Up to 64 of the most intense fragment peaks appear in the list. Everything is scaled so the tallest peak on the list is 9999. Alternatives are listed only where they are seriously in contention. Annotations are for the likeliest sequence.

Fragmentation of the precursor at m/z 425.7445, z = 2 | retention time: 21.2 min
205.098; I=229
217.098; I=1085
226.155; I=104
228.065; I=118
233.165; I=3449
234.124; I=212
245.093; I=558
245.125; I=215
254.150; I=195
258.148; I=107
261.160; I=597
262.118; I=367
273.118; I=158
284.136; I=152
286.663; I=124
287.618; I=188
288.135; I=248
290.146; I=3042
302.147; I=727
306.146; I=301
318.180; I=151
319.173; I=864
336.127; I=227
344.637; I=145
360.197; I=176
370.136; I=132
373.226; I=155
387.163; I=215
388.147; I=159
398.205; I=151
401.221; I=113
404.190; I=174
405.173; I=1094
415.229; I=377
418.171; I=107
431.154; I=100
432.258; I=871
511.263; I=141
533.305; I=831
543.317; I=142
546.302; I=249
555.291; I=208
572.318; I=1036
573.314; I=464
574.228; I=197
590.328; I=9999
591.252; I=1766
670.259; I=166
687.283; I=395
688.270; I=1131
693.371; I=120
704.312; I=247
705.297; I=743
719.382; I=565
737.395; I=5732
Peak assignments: {"205.098": "internal-FG", "233.165": "a2", "245.125": "y2-NH3", "258.148": "y5-H2O^2+", "261.160": "b2", "286.663": "y6-H2O^2+", "288.135": "internal-FGT-H2O", "302.147": "y3-NH3", "306.146": "internal-FGT", "318.180": "b3", "319.173": "y3", "360.197": "y7-H2O^2+", "401.221": "b4-H2O", "415.229": "y4-NH3", "432.258": "y4", "533.305": "y5", "572.318": "y6-H2O", "590.328": "y6", "719.382": "y7-H2O", "737.395": "y7"}
Putative peptide: IFGTLGSR
P(correct): 99%
Elemental formula: C38H63N11O11
Monoisotopic mass: 849.4709 Da
Precursor error: +4.2 ppm
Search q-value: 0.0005
Protein's organism: Galleria mellonella

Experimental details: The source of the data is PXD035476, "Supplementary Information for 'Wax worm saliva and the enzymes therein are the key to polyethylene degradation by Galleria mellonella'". The biological material was derived from Galleria mellonella. Sample details: material: saliva; time: larva; medium: beeswax. Cleaved with trypsin. MS used: Q Exactive HF.